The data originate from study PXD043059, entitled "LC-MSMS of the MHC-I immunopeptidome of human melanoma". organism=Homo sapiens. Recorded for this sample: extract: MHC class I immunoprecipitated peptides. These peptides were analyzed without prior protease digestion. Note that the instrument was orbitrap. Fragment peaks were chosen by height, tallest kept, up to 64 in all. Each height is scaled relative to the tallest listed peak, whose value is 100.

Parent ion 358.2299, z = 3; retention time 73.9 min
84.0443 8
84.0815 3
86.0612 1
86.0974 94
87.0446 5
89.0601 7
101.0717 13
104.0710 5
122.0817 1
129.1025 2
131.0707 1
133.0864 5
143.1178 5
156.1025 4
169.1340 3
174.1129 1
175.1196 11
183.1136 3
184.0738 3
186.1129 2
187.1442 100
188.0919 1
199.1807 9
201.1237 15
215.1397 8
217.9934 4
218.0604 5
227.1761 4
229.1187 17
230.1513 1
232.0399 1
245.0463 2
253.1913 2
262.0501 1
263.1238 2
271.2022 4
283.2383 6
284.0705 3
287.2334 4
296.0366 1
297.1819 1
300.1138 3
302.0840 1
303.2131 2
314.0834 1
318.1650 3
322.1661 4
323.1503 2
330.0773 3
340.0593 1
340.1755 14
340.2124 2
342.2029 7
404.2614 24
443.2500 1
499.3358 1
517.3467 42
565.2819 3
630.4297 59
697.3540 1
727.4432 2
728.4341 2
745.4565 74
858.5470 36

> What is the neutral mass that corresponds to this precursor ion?
Neutral mass: 1071.668 Da; formula: (m/z − 1.00728) × 3.

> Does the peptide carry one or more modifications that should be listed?
No, none.

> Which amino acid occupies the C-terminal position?
The residue is arginine (R).

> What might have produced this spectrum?
  TIIDILTKR, high, 99%

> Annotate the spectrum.
- 187.1442: a2
- 86.0974: L/I immonium
- 745.4565: y6
- 630.4297: y5
- 517.3467: y4
- 858.5470: y7
- 404.2614: y3
- 229.1187: internal ID
- 201.1237: internal ID-CO
- 175.1196: y1
- 199.1807: internal II-CO
- 215.1397: b2
- 342.2029: internal IID
- 227.1761: internal II
- 84.0815: K-NH3 immonium
- 727.4432: y6-H2O
- 728.4341: y6-NH3
- 303.2131: y2
- 499.3358: y4-H2O
- 443.2500: b4
- 230.1513: internal TK

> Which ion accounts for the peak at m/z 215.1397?
mz=215.1397; ion=b2; description=the first 2 residues (TI), charge 1+

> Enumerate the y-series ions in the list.
y1, y2, y3, y4, y5, y6 and y7.